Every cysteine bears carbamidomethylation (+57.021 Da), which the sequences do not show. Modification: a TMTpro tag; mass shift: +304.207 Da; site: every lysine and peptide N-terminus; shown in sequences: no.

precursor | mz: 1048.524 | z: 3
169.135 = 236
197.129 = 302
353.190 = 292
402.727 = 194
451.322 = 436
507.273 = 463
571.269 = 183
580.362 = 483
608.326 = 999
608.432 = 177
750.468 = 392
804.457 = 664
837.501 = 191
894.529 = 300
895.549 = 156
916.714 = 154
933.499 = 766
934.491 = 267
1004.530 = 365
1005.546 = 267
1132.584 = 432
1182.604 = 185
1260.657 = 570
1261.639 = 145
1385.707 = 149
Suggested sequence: SDTPVEAQQPVSSEAMCQGSGLEK (prob. 99%)
Modifications: only the fixed ones; Molecular formula: C118[13C]14H217N31[15N]4O48S2; Monoisotopic mass: 3142.5408 Da; Explained intensity: 80%; Source protein: WD repeat-containing protein 47 (Wdr47, Q8CGF6); Protein positions: 378-401; Order taken from the database: S1-D2, P4-V5, P10-M16, C17-Q18, G21-L22
Explained peaks:
169.135	internal PV-28
197.129	internal PV
451.322	y1
507.273	b2
580.362	y2
608.326	b3
750.468	y4
804.457	b5
837.501	y5
894.529	y6
933.499	b6
1004.530	b7
1005.546	y7-17
1132.584	b8
1182.604	y8
1260.657	b9

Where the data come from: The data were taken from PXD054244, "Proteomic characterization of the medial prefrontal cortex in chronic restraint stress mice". Sample origin: Mus musculus. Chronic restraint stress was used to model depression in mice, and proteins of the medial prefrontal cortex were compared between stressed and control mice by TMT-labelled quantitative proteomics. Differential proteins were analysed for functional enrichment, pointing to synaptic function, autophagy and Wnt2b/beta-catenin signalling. Conditions of this sample: material: medial prefrontal cortex. The proteins were cleaved with trypsin. Acquisition was done on Orbitrap Fusion Lumos.